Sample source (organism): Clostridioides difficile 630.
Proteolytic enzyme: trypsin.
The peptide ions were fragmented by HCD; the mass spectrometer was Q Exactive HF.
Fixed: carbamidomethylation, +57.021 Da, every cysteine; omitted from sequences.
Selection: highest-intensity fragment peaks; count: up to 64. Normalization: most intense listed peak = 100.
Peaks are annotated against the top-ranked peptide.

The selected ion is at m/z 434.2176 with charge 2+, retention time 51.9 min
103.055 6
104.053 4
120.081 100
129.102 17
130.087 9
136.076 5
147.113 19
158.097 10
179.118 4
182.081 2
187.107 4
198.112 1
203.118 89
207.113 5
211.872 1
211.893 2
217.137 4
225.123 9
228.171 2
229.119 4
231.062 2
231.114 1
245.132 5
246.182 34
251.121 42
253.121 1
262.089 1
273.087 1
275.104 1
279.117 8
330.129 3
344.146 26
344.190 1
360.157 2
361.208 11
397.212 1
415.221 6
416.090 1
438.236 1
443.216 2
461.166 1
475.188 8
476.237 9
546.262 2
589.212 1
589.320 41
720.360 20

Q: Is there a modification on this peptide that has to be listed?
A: None.

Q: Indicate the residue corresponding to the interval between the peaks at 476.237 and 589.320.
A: gap=113.083; residue=leucine or isoleucine (L/I); residue mass=113.084

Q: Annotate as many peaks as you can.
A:
m/z 147.113: y1
m/z 246.182: y2
m/z 361.208: y3
m/z 476.237: y4
m/z 589.320: y5
m/z 720.360: y6
m/z 279.117: b2
m/z 129.102: y1-H2O
m/z 130.087: y1-NH3
m/z 228.171: y2-H2O
m/z 251.121: a2
m/z 217.137: int ML-CO
m/z 229.119: int LD
m/z 231.062: int DD
m/z 245.132: int ML
m/z 330.129: int DDV
m/z 344.146: int LDD
m/z 360.157: int MLD
m/z 443.216: int LDDV
m/z 475.188: int MLDD
m/z 104.053: imm. M
m/z 120.081: imm. F

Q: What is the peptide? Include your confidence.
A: FMLDDVK (almost certain)

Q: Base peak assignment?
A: The ion at m/z 120.081 is imm. F, corresponding to the immonium ion of phenylalanine.